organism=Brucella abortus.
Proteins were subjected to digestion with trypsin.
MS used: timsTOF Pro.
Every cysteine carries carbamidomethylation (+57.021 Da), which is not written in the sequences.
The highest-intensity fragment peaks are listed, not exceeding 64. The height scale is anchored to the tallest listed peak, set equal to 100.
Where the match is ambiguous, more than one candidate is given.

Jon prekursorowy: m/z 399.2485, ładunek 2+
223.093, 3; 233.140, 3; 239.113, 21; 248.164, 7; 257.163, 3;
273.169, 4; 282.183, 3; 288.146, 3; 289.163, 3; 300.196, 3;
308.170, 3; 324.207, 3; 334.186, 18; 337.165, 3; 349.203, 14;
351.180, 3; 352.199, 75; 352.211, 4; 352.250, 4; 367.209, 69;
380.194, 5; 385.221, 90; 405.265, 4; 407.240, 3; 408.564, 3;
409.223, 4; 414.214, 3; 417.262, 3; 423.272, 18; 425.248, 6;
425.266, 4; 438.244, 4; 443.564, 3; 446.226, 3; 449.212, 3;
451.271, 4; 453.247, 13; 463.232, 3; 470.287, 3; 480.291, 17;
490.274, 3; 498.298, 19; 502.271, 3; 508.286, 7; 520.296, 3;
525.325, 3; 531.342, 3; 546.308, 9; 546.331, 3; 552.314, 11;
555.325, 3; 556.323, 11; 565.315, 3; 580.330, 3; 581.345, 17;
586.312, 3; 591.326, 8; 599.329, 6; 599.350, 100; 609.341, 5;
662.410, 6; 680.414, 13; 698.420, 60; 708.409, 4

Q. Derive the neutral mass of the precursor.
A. First m/z − 1.00728, then × 2: 796.482 Da.

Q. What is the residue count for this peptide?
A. It contains 7 residues.

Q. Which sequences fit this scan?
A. VVTLHTK
Estimated confidence: 98%

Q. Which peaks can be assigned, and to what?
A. 248.164 -> y2 +TK | 385.221 -> y3 +H | 498.298 -> y4 +L | 599.350 -> y5 +T | 698.420 -> y6 +V | 300.196 -> b3 +VVT | 367.209 -> y3-18 | 480.291 -> y4-18 | 581.345 -> y5-18 | 680.414 -> y6-18 | 282.183 -> b3-18 | 239.113 -> internal-HT | 334.186 -> internal-TLH-18 | 352.199 -> internal-TLH | 453.247 -> internal-TLHT